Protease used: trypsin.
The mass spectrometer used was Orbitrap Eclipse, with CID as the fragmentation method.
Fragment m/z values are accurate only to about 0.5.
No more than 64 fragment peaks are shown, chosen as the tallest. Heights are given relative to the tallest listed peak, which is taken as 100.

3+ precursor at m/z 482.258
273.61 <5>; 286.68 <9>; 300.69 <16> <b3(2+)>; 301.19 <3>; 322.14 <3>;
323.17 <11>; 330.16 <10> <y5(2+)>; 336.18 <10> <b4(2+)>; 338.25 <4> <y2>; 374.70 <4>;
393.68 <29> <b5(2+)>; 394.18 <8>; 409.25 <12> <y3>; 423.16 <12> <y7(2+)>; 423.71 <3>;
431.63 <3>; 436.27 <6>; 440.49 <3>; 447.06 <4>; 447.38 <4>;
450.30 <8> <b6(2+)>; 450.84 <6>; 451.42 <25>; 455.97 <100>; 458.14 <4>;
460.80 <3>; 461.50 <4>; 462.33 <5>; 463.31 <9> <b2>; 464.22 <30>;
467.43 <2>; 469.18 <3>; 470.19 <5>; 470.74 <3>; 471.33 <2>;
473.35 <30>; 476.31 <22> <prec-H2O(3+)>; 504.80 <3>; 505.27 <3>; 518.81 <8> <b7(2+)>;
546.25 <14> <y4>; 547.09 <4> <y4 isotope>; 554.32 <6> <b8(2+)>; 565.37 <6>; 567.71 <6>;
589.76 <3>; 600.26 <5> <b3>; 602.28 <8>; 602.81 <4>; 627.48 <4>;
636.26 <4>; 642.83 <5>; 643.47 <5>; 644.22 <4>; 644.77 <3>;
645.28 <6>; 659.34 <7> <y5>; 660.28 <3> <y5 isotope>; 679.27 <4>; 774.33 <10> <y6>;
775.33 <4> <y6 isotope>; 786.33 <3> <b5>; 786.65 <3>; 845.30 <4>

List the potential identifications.
(tmtpro)-TGHADLHAYR [99%]

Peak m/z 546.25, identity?
m/z 546.25 is due to y4, that is, the last 4 residues (HAYR), charge 1+.

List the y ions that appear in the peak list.
y2, y3, y4, y5, y6 and y7.

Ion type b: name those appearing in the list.
b2, b3, b4, b5, b6, b7 and b8.

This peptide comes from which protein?
Alanine--tRNA ligase (alaS, A0A291Q3J4), residues 445 to 454.